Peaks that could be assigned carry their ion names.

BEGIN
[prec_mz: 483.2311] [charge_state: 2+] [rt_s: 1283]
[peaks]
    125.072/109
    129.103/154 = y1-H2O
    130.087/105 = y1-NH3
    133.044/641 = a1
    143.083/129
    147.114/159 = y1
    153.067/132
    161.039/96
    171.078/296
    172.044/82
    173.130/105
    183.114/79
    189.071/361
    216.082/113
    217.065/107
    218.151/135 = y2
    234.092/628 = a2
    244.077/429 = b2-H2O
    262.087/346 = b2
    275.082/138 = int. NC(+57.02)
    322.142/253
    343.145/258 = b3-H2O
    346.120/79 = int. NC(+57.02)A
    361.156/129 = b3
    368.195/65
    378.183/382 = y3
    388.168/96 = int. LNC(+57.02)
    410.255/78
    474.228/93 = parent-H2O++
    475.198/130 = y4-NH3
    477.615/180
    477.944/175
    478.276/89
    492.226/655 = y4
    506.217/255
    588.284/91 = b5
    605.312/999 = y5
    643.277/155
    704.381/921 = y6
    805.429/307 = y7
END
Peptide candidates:
1. C(+57.02)TVLNC(+57.02)AK, probability 99%
Modified residues: carbamidomethylation on C1 and carbamidomethylation on C6; Elemental formula: C38H68N12O13S2; Calculated mass: 964.4470 Da; Precursor mass error: +0.6 ppm; Share of listed intensity explained: 71%; Bond coverage: 7 of 7; Observed mass: 964.448 Da; Stretches of unproven order: none

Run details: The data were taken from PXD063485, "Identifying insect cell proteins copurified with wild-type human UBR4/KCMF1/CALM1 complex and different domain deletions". Origin (species): Trichoplusia ni. Sample conditions: strain: High Five cells; material: purified recombinant human UBR4/KCMF1/CALM1 complex with copurified insect proteins; extract: HisTrap affinity and size-exclusion purification. The proteins underwent trypsin digestion. Fragment spectra were generated by HCD and measured on Orbitrap Exploris 480.